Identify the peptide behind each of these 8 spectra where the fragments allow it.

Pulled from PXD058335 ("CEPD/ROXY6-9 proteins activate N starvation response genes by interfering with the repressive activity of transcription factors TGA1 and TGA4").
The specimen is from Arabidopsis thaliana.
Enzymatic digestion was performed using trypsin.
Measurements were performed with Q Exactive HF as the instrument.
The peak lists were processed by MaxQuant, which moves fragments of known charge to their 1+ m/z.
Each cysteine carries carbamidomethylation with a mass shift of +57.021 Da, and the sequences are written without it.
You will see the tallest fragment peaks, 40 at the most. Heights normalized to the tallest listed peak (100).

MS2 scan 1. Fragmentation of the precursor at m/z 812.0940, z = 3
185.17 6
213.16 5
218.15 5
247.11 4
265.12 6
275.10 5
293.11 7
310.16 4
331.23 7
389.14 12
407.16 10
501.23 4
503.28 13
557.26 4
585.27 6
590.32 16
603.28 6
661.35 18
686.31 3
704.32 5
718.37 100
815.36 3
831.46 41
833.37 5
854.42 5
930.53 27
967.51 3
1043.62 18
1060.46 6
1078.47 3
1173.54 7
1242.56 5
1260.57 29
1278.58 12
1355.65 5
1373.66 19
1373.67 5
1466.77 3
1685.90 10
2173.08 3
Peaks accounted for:
185.17: int IV-CO
213.16: int IV
218.15: y2
265.12: a2
275.10: b2-H2O
293.11: b2
331.23: y3
389.14: b3-H2O
407.16: b3
503.28: y5
585.27: b5-H2O
590.32: y6
603.28: b5
661.35: y7
686.31: b6-H2O
704.32: b6
718.37: y8
815.36: b7-H2O
831.46: y9
833.37: b7
930.53: y10
1043.62: y11
1060.46: b10-H2O
1078.47: b10
1173.54: b11-H2O
1260.57: b12-H2O
1278.58: b12
1373.66: b13-H2O
Candidate sequences:
- EYNPVTETGSLSIIVLGASGDLAK, probability 99%
Calculated monoisotopic mass: 2433.2639 Da | Error: -1.5 ppm | Bond coverage: 16 of 23

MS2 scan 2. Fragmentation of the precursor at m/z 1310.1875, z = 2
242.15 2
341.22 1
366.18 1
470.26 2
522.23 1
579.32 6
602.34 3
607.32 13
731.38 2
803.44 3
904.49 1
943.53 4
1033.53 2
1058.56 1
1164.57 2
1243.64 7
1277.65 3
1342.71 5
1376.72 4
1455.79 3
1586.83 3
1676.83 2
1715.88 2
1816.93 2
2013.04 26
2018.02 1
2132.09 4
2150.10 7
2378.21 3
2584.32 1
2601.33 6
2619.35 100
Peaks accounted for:
242.15: b2
341.22: b3
366.18: int VEH
470.26: b4
579.32: a5
602.34: y4
607.32: b5
731.38: y5
803.44: b7
904.49: b8
943.53: y7
1033.53: b9
1058.56: y8
1164.57: b10
1243.64: y10
1277.65: b11
1342.71: y11
1376.72: b12
1455.79: y12
1586.83: y13
1676.83: b15
1715.88: y14
1816.93: y15
2013.04: y17
2018.02: b18
2132.09: y18-H2O
2150.10: y18
2378.21: y20
2619.35: precursor
Candidate sequences:
- LQVEHPVTEMIVGQDLVEWQIR, probability 99%
Calculated monoisotopic mass: 2618.3527 Da | Error: +3.0 ppm | Bond coverage: 14 of 21

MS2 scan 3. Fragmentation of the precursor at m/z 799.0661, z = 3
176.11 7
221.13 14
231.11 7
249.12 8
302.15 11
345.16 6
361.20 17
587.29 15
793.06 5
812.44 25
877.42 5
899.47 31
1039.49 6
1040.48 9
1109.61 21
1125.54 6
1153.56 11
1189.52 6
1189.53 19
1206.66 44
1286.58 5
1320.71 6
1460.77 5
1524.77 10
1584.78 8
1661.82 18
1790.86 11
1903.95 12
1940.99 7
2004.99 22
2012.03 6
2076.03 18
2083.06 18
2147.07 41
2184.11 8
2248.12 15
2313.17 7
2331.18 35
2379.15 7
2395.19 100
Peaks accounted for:
221.13: a2
231.11: b2-H2O
249.12: b2
302.15: b3-H2O
361.20: y2
587.29: y4
793.06: precursor-H2O+++
812.44: y6
899.47: y7
1109.61: y9
1189.53: b11
1206.66: y10
1286.58: b12
1320.71: y11
1460.77: y13-CH4SO
1524.77: y13
1661.82: y14
1790.86: y15
1903.95: y16
1940.99: y17-CH4SO
2004.99: y17
2012.03: y18-CH4SO
2076.03: y18
2083.06: y19-CH4SO
2147.07: y19
2184.11: y20-CH4SO
2248.12: y20
2395.19: precursor
Candidate sequences:
- FTAATLEHGM(ox)NPPISPKPEWR, probability 99%
Calculated monoisotopic mass: 2394.1791 Da | Error: -1.1 ppm | Bond coverage: 15 of 20

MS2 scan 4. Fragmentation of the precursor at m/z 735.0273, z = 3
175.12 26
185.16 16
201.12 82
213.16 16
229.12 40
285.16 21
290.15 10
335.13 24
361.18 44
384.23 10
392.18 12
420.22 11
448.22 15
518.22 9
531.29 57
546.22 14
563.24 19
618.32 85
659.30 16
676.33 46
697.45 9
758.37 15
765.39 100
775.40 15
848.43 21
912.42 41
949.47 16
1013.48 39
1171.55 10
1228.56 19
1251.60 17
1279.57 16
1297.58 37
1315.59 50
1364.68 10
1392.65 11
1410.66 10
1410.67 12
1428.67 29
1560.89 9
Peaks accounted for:
175.12: y1
185.16: int IV-CO
201.12: a2
213.16: int IV
229.12: b2
285.16: int GNI
290.15: y2
335.13: int YGN
361.18: y3
384.23: int GNIV
392.18: b3
448.22: int LYGN
531.29: y5
546.22: b5-NH3
563.24: b5
618.32: y6
659.30: b6-NH3
676.33: b6
758.37: b7-NH3
765.39: y7
775.40: b7
848.43: y8-CH4SO
912.42: y8
949.47: y9-CH4SO
1013.48: y9
1228.56: y12
1251.60: y13-CH4SO
1297.58: y13-H2O
1315.59: y13
1364.68: y14-CH4SO
1410.67: y14-H2O
1428.67: y14
Candidate sequences:
- DLYGNIVLSGGTTM(ox)FSGIADR, probability 99%
Calculated monoisotopic mass: 2202.0627 Da | Error: -1.2 ppm | Bond coverage: 15 of 20

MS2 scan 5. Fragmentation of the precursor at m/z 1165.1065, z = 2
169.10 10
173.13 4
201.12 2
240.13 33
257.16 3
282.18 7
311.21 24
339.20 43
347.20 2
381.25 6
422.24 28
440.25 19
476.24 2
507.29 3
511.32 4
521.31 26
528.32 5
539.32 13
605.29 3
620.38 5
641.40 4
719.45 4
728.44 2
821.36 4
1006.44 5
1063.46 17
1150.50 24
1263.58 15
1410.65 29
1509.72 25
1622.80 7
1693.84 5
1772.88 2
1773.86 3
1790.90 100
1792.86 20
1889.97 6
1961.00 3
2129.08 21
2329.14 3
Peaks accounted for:
169.10: int PA
173.13: a2
201.12: b2
240.13: int PAA
282.18: int PAI
339.20: int VPAA
347.20: y3
381.25: int VPAI
422.24: b5-H2O
440.25: b5
476.24: y4
507.29: int PAAVPA
511.32: a6
521.31: b6-H2O
528.32: int PAIVF
539.32: b6
605.29: y5
641.40: int PAIVFL
821.36: y7
1006.44: y9
1063.46: y10
1150.50: y11
1263.58: y12
1410.65: y13
1509.72: y14
1622.80: y15
1693.84: y16
1772.88: y17-H2O
1773.86: y17-NH3
1790.90: y17
1889.97: y18
1961.00: y19
2129.08: y21
Candidate sequences:
- TVPAAVPAIVFLSGGQSEEEATR, probability 99%
Calculated monoisotopic mass: 2328.1961 Da | Error: +1.0 ppm | Bond coverage: 16 of 22

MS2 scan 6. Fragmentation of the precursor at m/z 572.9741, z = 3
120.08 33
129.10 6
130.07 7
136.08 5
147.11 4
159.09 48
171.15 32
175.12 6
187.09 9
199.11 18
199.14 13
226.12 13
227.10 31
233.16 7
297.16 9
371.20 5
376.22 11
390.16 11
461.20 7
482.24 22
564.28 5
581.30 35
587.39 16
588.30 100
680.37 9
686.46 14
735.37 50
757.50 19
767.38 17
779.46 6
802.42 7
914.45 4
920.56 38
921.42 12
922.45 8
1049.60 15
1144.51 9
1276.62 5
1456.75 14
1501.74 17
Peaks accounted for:
120.08: immonium F
175.12: y1
233.16: a2
802.42: y13++
1456.75: y12
Candidate sequences:
- LFDQIFKEHLDGVR, probability 60%
- something else, probability 40%

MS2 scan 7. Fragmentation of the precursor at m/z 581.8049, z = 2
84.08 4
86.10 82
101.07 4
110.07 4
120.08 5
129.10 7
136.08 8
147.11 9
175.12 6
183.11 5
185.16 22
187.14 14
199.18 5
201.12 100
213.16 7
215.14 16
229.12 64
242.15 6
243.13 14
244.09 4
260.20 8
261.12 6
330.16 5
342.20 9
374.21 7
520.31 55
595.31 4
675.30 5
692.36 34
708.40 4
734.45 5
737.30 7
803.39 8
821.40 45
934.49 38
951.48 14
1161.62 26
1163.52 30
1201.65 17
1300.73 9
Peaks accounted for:
84.08: immonium K-NH3
86.10: immonium L/I
129.10: y1-H2O
136.08: immonium Y
147.11: y1
201.12: a2
215.14: int LE-CO
229.12: b2
243.13: int LE
260.20: y2
261.12: int PY
342.20: b3
374.21: int PYL
520.31: y4
692.36: y6
803.39: y7-H2O
821.40: y7
934.49: y8
Candidate sequences:
- DLLEGDPYLK, probability 99%
Calculated monoisotopic mass: 1161.5918 Da | Error: +3.0 ppm | Bond coverage: 6 of 9

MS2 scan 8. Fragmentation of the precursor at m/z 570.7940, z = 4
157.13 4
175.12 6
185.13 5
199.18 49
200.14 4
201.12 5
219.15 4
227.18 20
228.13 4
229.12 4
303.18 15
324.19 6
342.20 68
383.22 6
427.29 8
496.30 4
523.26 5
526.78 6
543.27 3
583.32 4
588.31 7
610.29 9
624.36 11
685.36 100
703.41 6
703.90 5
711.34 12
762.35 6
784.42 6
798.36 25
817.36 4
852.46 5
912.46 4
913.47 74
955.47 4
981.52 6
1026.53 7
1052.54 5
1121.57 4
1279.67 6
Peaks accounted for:
175.12: y1
383.22: y3
496.30: y4
526.78: y9++
583.32: y10++
624.36: y5
817.36: b7
852.46: y7
981.52: y8
1052.54: y9
1279.67: y11
Candidate sequences:
- AFSHM(ox)LNLANLAEEVQIAHR, probability 90%
Calculated monoisotopic mass: 2279.1481 Da | Error: -0.5 ppm | Bond coverage: 10 of 19